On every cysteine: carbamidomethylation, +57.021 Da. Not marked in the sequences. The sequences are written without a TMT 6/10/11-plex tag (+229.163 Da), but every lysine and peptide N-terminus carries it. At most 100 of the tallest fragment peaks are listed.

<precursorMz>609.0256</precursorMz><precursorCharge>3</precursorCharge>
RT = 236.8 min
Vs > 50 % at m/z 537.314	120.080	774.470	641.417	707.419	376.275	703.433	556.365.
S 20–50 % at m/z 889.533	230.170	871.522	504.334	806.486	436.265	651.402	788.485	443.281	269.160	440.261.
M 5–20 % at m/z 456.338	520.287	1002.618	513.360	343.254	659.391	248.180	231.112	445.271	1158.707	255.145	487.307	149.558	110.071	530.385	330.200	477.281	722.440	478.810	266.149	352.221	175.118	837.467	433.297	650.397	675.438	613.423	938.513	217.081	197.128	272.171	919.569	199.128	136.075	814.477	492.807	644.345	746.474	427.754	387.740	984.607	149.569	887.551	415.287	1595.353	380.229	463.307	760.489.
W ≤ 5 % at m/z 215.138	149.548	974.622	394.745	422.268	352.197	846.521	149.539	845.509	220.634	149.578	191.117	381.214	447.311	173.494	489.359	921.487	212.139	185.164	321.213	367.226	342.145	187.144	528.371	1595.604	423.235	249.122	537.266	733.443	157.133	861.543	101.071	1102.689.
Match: GGVLFAITDAFQK (confident, 99%)
PTMs: only the fixed ones; Formula: C80[13C]8H139N17[15N]2O22; Precursor mass error: -0.1 ppm; Matched intensity: 36%; Cleavages seen: 10 of 12; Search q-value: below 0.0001; Observed mass: 1824.055 Da; Order taken from the database: G1-V3
Peaks accounted for:
immonium Q 101.071
immonium F 120.080
whole tag 230.170
y(1) 376.275
a(3) 415.287
b(3) 443.281
y(2)-NH3 487.307
y(2) 504.334
a(4) 528.371
b(4) 556.365
y(3) 651.402
a(5) 675.438
b(5) 703.433
y(4) 722.440
a(6) 746.474
b(6) 774.470
y(5) 837.467
b(7) 887.551
y(6)-NH3 921.487
y(6) 938.513

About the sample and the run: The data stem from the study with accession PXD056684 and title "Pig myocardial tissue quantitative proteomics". The sample originates from Sus scrofa domesticus. The protease used was trypsin. The fragmentation method was HCD, and the measurements were made on Orbitrap Fusion.